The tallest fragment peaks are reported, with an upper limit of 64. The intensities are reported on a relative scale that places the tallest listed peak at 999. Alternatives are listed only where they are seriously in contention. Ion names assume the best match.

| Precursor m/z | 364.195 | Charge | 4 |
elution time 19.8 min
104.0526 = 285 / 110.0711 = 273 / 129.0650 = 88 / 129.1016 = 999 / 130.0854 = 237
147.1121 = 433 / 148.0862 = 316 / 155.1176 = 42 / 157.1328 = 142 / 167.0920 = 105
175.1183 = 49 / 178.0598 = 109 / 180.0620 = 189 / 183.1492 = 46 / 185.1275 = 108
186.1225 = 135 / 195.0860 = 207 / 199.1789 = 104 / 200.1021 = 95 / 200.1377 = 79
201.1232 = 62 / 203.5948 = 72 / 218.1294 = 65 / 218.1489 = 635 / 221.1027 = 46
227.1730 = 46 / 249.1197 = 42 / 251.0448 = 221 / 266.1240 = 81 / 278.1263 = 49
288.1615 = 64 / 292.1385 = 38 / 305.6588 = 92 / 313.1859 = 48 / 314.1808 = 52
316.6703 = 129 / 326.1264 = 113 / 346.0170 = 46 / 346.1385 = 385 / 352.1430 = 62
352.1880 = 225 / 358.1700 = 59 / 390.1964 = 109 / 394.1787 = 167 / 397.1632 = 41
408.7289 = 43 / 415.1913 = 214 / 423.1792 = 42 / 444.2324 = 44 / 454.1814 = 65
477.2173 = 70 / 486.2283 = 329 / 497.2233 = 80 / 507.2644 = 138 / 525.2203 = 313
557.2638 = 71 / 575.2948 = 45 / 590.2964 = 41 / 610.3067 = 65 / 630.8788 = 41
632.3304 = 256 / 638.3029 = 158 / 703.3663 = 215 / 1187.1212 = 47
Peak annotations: [(129.1016, "y1-H2O"), (218.1489, "y2"), (147.1121, "y1"), (525.2203, "b6"), (104.0526, "Imm-M"), (110.0711, "Imm-H"), (632.3304, "y7"), (130.0854, "y1-NH3"), (352.1880, "y8^2"), (703.3663, "y8"), (195.0860, "internal-GH"), (638.3029, "b7"), (157.1328, "internal-AI-CO"), (186.1225, "internal-GK"), (316.6703, "y7^2"), (326.1264, "b3"), (390.1964, "y4"), (185.1275, "internal-AI"), (167.0920, "y3^2"), (199.1789, "internal-II-CO"), (200.1021, "internal-AGA"), (129.0650, "internal-AG"), (266.1240, "internal-GHA"), (497.2233, "a6"), (200.1377, "y2-H2O"), (454.1814, "b5"), (610.3067, "a7"), (288.1615, "y6^2"), (201.1232, "y2-NH3"), (358.1700, "internal-GKGD"), (314.1808, "internal-AGGK"), (313.1859, "internal-AGAI"), (227.1730, "internal-II"), (408.7289, "y9^2"), (397.1632, "b4")]
Candidate: MGHAGAIIAGGKGDAK (confidence 99%)
Chemical formula: C61H104N20O19S
Calculated mass: 1452.7507 Da
Share of listed intensity explained: 66%
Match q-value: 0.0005
Precursor neutral mass: 1452.751 Da
Order not shown by the fragments: M1-H3, G11-K12

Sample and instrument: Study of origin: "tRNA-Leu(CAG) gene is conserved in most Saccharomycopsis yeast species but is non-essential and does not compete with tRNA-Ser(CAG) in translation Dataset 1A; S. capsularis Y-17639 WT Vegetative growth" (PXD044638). The biological source of the sample is Saccharomycopsis capsularis. Digestion enzyme: trypsin. Fragmentation: HCD; instrument: Q Exactive.